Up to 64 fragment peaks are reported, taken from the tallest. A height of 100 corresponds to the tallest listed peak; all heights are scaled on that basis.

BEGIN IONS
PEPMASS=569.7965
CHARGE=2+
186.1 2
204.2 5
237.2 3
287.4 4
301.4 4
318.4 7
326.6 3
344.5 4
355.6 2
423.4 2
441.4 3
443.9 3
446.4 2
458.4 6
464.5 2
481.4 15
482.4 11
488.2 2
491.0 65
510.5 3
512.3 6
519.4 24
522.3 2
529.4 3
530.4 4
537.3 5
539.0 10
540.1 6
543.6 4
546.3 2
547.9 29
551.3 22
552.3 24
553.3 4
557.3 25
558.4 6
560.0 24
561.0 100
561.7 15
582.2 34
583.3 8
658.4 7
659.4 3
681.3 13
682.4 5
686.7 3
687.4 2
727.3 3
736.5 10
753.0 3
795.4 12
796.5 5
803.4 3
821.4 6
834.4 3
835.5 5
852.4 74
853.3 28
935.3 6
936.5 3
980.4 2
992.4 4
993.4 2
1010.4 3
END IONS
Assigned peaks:
mz,ion
204.2,y2 +GK
481.4,y4 +YN
582.2,y5 +T
681.3,y6 +V
795.4,y7 +N
852.4,y8 +G
980.4,y9 +K
491.0,y9^2
519.4,y10^2 +G
557.3,b6
658.4,b7 +T
821.4,b8 +Y
992.4,b10 +NG
186.1,y2-18
834.4,y8-18
835.5,y8-17
803.4,b8-18
561.0,precursor-18^2
561.7,precursor-17^2
558.4,b6 M+1
583.3,y5 M+1
659.4,b7 M+1
682.4,y6 M+1
796.5,y7 M+1
853.3,y8 M+1
993.4,b10 M+1
Likeliest peptide: TGKGNVTYNGK
Est. probability: 99%
Mods: none; Error: +0.5 ppm; Matched intensity: 66%; Backbone bonds with an ion: 10 of 10; Species: Bemisia tabaci; Precursor neutral mass: 1137.578 Da

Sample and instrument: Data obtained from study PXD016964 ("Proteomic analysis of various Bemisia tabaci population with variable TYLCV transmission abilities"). Sample species: Bemisia tabaci. Proteins were cut into peptides with trypsin. Tandem mass spectra were obtained on LTQ Orbitrap Velos. Fragment masses are of low resolution, good to about 0.5 m/z.